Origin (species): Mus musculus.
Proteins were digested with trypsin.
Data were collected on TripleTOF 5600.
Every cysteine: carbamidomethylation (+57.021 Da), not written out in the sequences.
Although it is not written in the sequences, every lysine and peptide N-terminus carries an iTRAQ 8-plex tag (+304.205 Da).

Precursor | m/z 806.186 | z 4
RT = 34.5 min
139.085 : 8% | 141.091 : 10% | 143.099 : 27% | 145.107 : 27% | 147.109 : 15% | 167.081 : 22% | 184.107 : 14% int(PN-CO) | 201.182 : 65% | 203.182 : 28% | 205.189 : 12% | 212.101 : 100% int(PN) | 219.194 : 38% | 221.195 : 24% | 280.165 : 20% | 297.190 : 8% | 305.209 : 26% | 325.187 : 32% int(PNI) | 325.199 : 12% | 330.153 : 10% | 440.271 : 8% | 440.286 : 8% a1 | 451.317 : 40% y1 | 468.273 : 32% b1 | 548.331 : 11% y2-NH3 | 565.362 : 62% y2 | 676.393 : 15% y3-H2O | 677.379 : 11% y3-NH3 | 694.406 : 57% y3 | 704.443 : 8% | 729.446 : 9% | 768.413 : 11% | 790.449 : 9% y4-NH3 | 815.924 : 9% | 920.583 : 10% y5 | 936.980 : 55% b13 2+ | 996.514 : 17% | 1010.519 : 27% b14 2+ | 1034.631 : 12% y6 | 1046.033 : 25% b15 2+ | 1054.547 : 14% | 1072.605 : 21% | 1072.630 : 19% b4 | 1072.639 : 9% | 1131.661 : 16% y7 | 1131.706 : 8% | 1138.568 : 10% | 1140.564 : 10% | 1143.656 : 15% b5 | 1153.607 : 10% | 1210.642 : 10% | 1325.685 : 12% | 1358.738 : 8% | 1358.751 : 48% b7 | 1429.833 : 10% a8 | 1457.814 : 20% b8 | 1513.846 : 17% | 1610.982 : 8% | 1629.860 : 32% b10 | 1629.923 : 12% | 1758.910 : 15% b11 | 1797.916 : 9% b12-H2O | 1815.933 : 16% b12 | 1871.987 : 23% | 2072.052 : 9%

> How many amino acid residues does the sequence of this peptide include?
22 residues in total.

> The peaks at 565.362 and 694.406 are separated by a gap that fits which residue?
The difference is 129.044, which corresponds to glutamate (E), residue mass 129.043.

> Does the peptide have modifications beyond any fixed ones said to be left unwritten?
Modifications to report: none.

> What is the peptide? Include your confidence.
YGKDATNVGDEGGFAPNILENK (confidence 99%)